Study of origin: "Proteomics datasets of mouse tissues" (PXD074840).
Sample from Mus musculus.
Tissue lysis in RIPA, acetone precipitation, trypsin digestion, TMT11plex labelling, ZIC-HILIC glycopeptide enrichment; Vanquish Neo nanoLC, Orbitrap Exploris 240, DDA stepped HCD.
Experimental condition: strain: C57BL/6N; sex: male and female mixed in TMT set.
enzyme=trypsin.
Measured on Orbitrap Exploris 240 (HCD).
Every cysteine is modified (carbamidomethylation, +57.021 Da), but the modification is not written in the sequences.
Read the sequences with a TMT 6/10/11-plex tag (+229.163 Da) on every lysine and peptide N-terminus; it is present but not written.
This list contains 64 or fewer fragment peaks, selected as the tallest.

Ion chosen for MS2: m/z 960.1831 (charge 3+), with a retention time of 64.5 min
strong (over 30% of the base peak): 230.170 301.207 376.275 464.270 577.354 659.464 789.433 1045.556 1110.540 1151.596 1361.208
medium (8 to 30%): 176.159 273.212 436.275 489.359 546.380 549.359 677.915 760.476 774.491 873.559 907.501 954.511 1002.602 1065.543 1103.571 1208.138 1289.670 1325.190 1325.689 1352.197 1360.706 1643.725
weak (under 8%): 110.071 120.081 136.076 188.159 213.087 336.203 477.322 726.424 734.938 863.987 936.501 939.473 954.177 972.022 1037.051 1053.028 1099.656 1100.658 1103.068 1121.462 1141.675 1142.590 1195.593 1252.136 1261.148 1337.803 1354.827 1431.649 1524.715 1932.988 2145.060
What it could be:
- AYLPDFESGSNNPVREVDLGLK | 0.99
Modifications: only the fixed ones; Elemental formula: C123[13C]8H206N30[15N]2O40; Precursor error: -0.1 ppm; Matched intensity: 80%; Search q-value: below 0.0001; Protein's organism: Mus musculus; Neutral mass: 2877.527 Da; Stretches of unproven order: G9-N11, P13-R15
Marked peaks: 120.08 -> immonium F, 136.08 -> immonium Y, 213.09 -> internal PD, 230.17 -> cleaved tag, 273.21 -> a1+, 301.21 -> b1+, 376.28 -> y1+, 436.28 -> a2+, 464.27 -> b2+, 489.36 -> y2+, 546.38 -> y3+, 549.36 -> a3+, 577.35 -> b3+, 659.46 -> y4+, 677.92 -> y10++, 726.42 -> y11-NH3++, 734.94 -> y11++, 774.49 -> y5+, 789.43 -> b5+, 863.99 -> y14++, 873.56 -> y6+, 907.50 -> y15++, 936.50 -> b6+, 954.18 -> prec-H2O+++, 954.51 -> prec-NH3+++, 972.02 -> y16++, 1002.60 -> y7+, 1037.05 -> y17-NH3++, 1045.56 -> y17++, 1053.03 -> b17++, 1065.54 -> b7+, 1103.07 -> y18++, 1103.57 -> y18++ 13C, 1110.54 -> b18++, 1141.68 -> y8-NH3+, 1142.59 -> y19-H2O++, 1151.60 -> y19++, 1195.59 -> b20++, 1208.14 -> y20++, 1252.14 -> b21++, 1289.67 -> y21++, 1337.80 -> y10-NH3+, 1354.83 -> y10+, 1524.72 -> b12+